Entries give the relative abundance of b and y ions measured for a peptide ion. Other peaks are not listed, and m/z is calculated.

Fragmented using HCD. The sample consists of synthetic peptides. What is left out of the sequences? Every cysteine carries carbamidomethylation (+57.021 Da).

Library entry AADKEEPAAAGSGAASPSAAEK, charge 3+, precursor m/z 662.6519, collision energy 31
143.08/160 <b2>
147.11/100 <y1>
258.11/40 <b3>
276.16/70 <y2>
301.66/90 <y6++>
345.18/50 <y7++>
347.19/140 <y3>
371.17/260 <b7++>
386.20/60 <b4>
406.69/340 <b8++>
418.23/100 <y4>
442.21/709 <b9++>
477.73/370 <b10++>
488.24/20 <y11++>
505.26/80 <y5>
506.24/230 <b11++>
515.25/110 <b5>
549.76/70 <b12++>
578.27/120 <b13++>
602.31/999 <y6>
613.79/80 <b14++>
644.29/400 <b6>
649.30/30 <b15++>
671.83/30 <y16++>
689.35/929 <y7>
741.34/130 <b7>
760.38/959 <y8>
812.38/559 <b8>
831.42/300 <y9>
883.42/609 <b9>
888.44/619 <y10>
954.45/200 <b10>
975.47/180 <y11>
1011.47/100 <b11>
1032.50/300 <y12>
1098.51/30 <b12>
1103.53/70 <y13>
1155.53/30 <b13>
1226.56/10 <b14>

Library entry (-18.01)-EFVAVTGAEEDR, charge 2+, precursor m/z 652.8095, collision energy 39
175.12/529 <y1>
259.11/40 <b2>
290.15/180 <y2>
358.18/999 <b3>
419.19/120 <y3>
429.21/240 <b4>
528.28/20 <b5>
548.23/80 <y4>
619.27/70 <y5>
676.29/440 <y6>
777.34/839 <y7>
876.41/220 <y8>
947.44/140 <y9>

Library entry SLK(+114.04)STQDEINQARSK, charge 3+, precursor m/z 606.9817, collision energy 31
147.11/50 <y1>
201.12/150 <b2>
234.14/40 <y2>
352.20/50 <y6++>
390.25/60 <y3>
408.74/60 <y7++>
437.72/20 <b7++>
443.26/310 <b3>
461.28/130 <y4>
473.26/80 <y8++>
530.29/30 <b4>
530.77/40 <y9++>
589.34/120 <y5>
594.80/80 <y10++>
631.34/20 <b5>
645.33/210 <y11++>
679.83/70 <b11++>
688.84/999 <y12++>
703.38/420 <y6>
715.35/20 <b12++>
759.40/20 <b6>
793.40/20 <b13++>
809.91/869 <y13++>
816.47/120 <y7>
866.45/20 <y14++>
874.43/30 <b7>
945.51/70 <y8>
1003.47/80 <b8>
1060.54/70 <y9>
1188.60/30 <y10>
1289.64/20 <y11>

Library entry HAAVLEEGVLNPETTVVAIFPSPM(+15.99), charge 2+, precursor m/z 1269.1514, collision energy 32
166.05/50 <y1>
209.10/20 <b2>
263.11/999 <y2>
280.14/20 <b3>
350.14/100 <y3>
379.21/40 <b4>
447.19/539 <y4>
492.29/40 <b5>
594.26/350 <y5>
621.34/30 <b6>
680.35/20 <b13++>
730.87/10 <b14++>
750.38/70 <b7>
778.38/20 <y7>
807.40/50 <b8>
877.45/10 <y8>
880.46/20 <b17++>
906.47/150 <b9>
915.98/10 <b18++>
1019.55/130 <b10>
1133.59/230 <b11>
1359.69/30 <b13>
1460.74/10 <b14>
1561.79/10 <b15>
1660.85/20 <b16>
1759.92/40 <b17>
1830.96/40 <b18>
1944.04/50 <b19>

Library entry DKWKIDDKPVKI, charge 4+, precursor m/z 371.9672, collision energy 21
132.10/130 <y1>
228.66/829 <y4++>
244.13/220 <b2>
260.20/220 <y2>
279.66/80 <b4++>
292.71/150 <y5++>
309.86/170 <y8+++>
336.20/190 <b5++>
343.85/310 <b8+++>
350.22/999 <y6++>
352.55/30 <y9+++>
359.27/120 <y3>
376.20/90 <b9+++>
393.71/929 <b6++>
407.74/589 <y7++>
414.58/639 <y10+++>
430.21/150 <b3>
451.22/230 <b7++>
451.92/480 <b11+++>
456.32/679 <y4>
457.28/90 <y11+++>
464.28/290 <y8++>
515.27/230 <b8++>
528.33/40 <y9++>
558.30/100 <b4>
584.41/20 <y5>
613.33/30 <b10++>
671.39/20 <b5>
699.44/10 <y6>
786.41/70 <b6>
814.47/20 <y7>
901.44/30 <b7>